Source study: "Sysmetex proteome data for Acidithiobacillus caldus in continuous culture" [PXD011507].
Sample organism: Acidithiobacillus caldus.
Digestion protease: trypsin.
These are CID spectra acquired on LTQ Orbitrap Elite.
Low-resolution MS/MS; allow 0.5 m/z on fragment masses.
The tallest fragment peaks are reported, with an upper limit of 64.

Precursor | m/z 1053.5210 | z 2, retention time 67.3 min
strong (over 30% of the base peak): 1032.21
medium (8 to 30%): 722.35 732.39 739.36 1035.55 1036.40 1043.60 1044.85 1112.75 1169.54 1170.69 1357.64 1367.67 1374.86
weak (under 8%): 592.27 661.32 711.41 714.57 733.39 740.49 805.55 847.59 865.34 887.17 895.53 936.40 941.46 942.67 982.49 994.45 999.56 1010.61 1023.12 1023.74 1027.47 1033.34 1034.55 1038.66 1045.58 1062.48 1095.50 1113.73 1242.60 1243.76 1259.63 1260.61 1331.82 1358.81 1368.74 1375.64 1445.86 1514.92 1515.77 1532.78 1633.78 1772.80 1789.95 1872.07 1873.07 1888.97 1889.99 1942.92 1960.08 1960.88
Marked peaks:
mz,ion
1044.85,prec-H2O 2+
1374.86,b11
732.39,y7
1357.64,b11-NH3
1367.67,y12
739.36,b6
1112.75,b9
722.35,b6-NH3
1259.63,b10
1368.74,y12 isotope
1358.81,b11-NH3 isotope
1242.60,b10-NH3
999.56,b8
1095.50,b9-NH3
994.45,y9
1260.61,b10 isotope
1515.77,b13-NH3
1960.08,b17
661.32,y6
1772.80,b15-NH3
982.49,b8-NH3
1789.95,b15
592.27,b5
1532.78,b13
1942.92,b17-NH3
711.41,a6
733.39,y7 isotope
1960.88,b17 isotope
1113.73,b9 isotope
740.49,b6 isotope
1243.76,b10-NH3 isotope
Leading candidate: (carb)-RAGYTFPYLFDASQEVAK [75%] or something else [25%]
Neutral mass: 2105.027 Da